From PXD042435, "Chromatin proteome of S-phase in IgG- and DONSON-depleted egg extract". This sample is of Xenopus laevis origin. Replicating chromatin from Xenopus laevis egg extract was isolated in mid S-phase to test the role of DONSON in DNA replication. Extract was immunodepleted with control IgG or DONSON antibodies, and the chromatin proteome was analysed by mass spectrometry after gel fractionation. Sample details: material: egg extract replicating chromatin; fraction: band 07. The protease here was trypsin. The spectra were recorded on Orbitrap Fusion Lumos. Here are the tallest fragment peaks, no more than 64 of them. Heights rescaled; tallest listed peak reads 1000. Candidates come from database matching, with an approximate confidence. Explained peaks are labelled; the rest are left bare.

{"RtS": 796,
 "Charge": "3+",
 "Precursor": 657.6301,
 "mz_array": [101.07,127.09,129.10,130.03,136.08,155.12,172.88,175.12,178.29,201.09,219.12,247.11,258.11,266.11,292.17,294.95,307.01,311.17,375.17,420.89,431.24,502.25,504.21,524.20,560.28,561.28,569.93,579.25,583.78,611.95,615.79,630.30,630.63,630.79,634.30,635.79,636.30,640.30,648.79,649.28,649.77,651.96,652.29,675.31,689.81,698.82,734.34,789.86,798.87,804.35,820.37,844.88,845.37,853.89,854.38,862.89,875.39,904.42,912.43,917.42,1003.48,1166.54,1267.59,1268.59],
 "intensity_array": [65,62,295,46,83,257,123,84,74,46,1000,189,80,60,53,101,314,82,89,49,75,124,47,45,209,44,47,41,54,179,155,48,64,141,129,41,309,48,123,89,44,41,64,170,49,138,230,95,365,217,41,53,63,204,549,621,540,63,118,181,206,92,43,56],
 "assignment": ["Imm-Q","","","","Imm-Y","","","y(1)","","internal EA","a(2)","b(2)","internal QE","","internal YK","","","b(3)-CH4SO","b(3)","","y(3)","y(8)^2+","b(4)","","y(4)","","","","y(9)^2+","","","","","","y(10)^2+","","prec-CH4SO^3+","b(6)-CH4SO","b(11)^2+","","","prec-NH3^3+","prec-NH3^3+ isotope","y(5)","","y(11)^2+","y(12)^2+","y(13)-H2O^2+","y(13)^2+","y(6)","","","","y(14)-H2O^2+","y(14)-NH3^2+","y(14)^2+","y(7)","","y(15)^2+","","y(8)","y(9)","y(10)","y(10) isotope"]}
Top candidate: M[+15.9949]VQEAETYKAEDEQQR, secure, 99%
PTMs: oxidation on M1
Elemental formula: C80H127N23O33S
Bonds covered: 14 of 15
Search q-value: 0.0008
Order not fixed by the main ion series: none